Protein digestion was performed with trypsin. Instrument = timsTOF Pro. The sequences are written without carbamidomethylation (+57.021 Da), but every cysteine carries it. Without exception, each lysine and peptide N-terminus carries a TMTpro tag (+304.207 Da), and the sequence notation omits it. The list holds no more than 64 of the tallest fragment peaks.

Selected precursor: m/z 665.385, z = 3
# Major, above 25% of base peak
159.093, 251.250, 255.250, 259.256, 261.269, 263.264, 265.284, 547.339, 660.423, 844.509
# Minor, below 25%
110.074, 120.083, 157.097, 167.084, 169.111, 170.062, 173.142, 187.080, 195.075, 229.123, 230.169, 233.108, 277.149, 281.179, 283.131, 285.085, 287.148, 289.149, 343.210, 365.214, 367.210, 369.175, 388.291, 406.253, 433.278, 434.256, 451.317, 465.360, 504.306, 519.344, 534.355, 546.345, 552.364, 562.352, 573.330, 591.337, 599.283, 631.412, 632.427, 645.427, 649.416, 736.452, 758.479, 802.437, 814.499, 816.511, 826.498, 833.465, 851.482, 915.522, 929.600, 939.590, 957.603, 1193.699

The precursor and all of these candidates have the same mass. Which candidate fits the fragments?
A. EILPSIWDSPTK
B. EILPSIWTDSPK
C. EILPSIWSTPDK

Answer: A

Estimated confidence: almost certain, 99%
Peaks accounted for:
mz,ion
159.09,imm(W)
660.42,b3
547.34,b2
844.51,b5
649.42,y3
434.26,b1
451.32,y1
826.50,b5-H2O
552.36,y2
851.48,y5
736.45,y4
957.60,b6
632.43,a3
534.36,y2-H2O
519.34,a2
929.60,a6
631.41,y3-H2O
939.59,b6-H2O
816.51,a5
833.47,y5-H2O
599.28,internal PSIWD